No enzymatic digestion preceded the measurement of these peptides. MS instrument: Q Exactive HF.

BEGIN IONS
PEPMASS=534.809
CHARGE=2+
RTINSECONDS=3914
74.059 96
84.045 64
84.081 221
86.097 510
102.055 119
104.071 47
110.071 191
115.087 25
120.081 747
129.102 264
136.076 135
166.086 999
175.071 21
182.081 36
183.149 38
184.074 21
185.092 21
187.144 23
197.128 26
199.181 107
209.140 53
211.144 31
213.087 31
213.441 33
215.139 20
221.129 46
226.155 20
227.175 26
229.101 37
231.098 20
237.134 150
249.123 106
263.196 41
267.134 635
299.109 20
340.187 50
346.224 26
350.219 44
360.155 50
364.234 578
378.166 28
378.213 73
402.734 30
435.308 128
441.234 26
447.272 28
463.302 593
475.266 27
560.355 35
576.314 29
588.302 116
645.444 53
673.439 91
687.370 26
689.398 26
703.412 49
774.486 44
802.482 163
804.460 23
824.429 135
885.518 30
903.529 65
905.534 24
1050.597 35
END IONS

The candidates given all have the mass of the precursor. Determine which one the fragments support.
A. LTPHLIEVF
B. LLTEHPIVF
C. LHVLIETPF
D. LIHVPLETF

Candidate D, LIHVPLETF. For the b and y ions, the match counts are 5 for A, 5 for B, 4 for C and 9 for D.

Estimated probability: 99%
Annotated peaks:
166.086  y1 +F
267.134  y2 +T
227.175  b2 +LI
364.234  b3 +H
463.302  b4 +V
560.355  b5 +P
673.439  b6 +L
802.482  b7 +E
903.529  b8 +T
249.123  y2-H2O
378.166  y3-H2O
588.302  y5-H2O
687.370  y6-H2O
824.429  y7-H2O
346.224  b3-H2O
885.518  b8-H2O
199.181  a2
435.308  a4
645.444  a6
774.486  a7
183.149  int. PL-CO
197.128  int. VP
209.140  int. HV-CO
211.144  int. PL
213.087  int. ET-H2O
231.098  int. ET
237.134  int. HV
340.187  int. PLE
350.219  int. IHV
441.234  int. PLET
447.272  int. IHVP
74.059  immonium T
84.045  immonium E-H2O
86.097  immonium L/I
102.055  immonium E
110.071  immonium H
120.081  immonium F